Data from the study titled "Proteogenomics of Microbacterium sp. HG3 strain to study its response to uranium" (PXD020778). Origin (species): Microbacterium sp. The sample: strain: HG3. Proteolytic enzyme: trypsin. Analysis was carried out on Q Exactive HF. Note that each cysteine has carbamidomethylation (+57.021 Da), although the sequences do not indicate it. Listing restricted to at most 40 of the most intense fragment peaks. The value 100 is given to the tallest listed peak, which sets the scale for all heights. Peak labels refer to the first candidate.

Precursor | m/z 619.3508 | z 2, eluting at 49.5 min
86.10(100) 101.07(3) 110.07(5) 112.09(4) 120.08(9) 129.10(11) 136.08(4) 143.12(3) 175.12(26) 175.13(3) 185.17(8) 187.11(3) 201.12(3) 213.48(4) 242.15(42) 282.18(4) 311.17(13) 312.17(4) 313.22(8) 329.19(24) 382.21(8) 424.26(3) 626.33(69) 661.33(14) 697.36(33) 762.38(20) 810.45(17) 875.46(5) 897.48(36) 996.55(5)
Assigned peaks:
m/z 175.12: y_1 +R
m/z 329.19: y_3 +PG
m/z 626.33: y_6 +PAE
m/z 697.36: y_7 +A
m/z 810.45: y_8 +L
m/z 897.48: y_9 +S
m/z 996.55: y_10 +V
m/z 242.15: b_3 +AGI
m/z 312.17: y_3-NH3
m/z 101.07: a_2
m/z 187.11: internal VS
m/z 201.12: internal SL
m/z 282.18: internal LAP
m/z 86.10: immonium L/I
m/z 112.09: immonium R-NH3
Matches: {"AGIVSLAPAEPGR": "99%"}
Molecular formula: C54H92N16O17; Theoretical neutral mass: 1236.6826 Da; Error: +3.6 ppm; Intensity explained: 76%; Backbone bonds with an ion: 7 of 12